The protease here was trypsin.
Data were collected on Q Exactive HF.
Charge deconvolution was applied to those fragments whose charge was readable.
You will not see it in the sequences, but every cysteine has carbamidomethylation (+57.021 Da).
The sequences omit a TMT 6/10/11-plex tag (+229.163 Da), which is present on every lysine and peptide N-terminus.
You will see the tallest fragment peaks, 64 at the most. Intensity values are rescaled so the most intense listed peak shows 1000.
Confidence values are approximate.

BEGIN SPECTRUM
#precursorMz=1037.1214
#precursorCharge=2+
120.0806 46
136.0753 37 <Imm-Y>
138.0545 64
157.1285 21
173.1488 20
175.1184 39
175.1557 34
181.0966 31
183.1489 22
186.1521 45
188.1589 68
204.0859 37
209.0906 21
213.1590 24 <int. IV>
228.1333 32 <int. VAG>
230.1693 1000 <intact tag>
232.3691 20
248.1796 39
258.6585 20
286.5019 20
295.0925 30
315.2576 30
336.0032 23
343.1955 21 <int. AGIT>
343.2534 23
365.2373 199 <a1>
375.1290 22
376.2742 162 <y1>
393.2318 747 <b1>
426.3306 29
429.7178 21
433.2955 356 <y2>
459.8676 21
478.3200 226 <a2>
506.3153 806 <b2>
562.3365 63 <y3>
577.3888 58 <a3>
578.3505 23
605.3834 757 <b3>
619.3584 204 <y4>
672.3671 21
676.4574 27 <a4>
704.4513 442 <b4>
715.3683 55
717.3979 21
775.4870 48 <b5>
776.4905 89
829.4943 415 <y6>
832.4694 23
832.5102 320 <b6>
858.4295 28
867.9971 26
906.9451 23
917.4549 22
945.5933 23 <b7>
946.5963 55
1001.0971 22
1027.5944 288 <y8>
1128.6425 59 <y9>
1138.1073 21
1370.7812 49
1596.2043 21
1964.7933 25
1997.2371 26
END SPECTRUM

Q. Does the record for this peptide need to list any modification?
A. No reportable modification.

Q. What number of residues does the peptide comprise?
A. Its length is 16 residues.

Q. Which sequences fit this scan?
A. YIVVAGITPTPLGEGK (confident)

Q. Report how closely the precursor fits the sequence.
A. We calculate m/z 1037.1216, so the error is -0.2 ppm.

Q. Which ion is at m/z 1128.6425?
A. The ion at m/z 1128.6425 is y9, corresponding to the last 9 residues (TPTPLGEGK), charge 1+.

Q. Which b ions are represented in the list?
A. b1, b2, b3, b4, b5, b6 and b7.

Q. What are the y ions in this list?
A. y1, y2, y3, y4, y6, y8 and y9.